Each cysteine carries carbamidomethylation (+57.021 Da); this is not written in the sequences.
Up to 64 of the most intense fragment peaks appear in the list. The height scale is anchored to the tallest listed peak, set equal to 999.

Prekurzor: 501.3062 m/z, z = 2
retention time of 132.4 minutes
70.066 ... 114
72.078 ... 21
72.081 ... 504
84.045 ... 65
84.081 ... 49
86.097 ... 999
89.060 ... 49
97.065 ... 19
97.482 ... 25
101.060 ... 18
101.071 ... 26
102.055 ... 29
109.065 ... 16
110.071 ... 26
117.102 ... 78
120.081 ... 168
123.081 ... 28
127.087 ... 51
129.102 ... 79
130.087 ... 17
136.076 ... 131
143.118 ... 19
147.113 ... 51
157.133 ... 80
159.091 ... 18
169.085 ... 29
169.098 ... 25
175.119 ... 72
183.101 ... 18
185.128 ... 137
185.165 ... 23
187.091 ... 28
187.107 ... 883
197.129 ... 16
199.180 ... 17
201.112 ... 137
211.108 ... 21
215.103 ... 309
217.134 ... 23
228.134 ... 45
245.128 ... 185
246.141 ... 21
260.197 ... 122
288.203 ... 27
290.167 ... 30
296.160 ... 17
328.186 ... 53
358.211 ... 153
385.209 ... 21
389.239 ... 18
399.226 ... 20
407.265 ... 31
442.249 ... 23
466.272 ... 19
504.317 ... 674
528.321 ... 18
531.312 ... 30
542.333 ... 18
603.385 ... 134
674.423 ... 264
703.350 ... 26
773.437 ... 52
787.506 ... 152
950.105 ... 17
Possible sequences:
* DVIAVPFLK, very strong
Theoretical neutral mass: 1000.5957 Da; Mass error: +2.1 ppm; Intensity explained: 79%; Bond coverage: 7 of 8; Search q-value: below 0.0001; From protein: SANT and BTB domain regulator of class switch recombination (Sanbr, Q68FF0); Protein's organism: Mus musculus; Residues the ladder does not order: D1-V2
Peaks accounted for: 70.066 immonium P | 72.081 immonium V | 84.081 immonium K-NH3 | 86.097 immonium L/I | 120.081 immonium F | 129.102 y(1)-H2O+ | 130.087 y(1)-NH3+ | 147.113 y(1)+ | 157.133 internal IA-CO | 185.128 internal IA | 187.107 a(2)+ | 197.129 internal VP | 215.103 b(2)+ | 217.134 internal PF-CO | 245.128 internal PF | 260.197 y(2)+ | 328.186 b(3)+ | 358.211 internal PFL | 399.226 b(4)+ | 407.265 y(3)+ | 504.317 y(4)+ | 603.385 y(5)+ | 674.423 y(6)+ | 787.506 y(7)+

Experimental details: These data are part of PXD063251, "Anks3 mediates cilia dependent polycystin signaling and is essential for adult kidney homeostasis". Origin (species): Mus musculus. The study asks how Anks3 mediates cilia-dependent polycystin signaling in the kidney. Anks3 was immunoprecipitated from primary kidney cell cultures of an inducible Pkd1 conditional mouse line, with (Pkd1 knockout) or without (wild type) in vitro doxycycline induction, three mice each. The Anks3 interactors and phosphorylation changes were compared by label-free proteomics. The digesting enzyme was trypsin. Acquisition was done on Q Exactive Plus.